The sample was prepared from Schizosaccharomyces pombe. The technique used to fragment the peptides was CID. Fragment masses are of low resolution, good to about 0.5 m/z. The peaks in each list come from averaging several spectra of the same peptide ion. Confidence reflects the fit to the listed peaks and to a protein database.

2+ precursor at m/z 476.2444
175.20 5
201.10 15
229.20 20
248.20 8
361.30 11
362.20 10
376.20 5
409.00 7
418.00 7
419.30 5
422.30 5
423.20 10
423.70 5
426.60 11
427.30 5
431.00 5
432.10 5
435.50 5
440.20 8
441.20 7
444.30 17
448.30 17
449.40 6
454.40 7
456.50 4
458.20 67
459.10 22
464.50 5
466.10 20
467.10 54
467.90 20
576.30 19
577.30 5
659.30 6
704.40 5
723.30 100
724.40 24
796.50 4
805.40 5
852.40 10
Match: VEM[Oxidation]QSLTK
Certainty: 99%
Could also be: none
Elemental formula: C39H70N10O15S
Intensity explained: 55%
Taxon: Schizosaccharomyces pombe
Peak annotations:
y2	248.20
y3	361.30
y4	448.30
y5	576.30
y6	723.30
y7	852.40
y7++	426.60
b2	229.20
b3	376.20
b6	704.40
b7	805.40
a2	201.10
precursor-H2O++	467.10
y4 isotope	449.40
y5 isotope	577.30
y6 isotope	724.40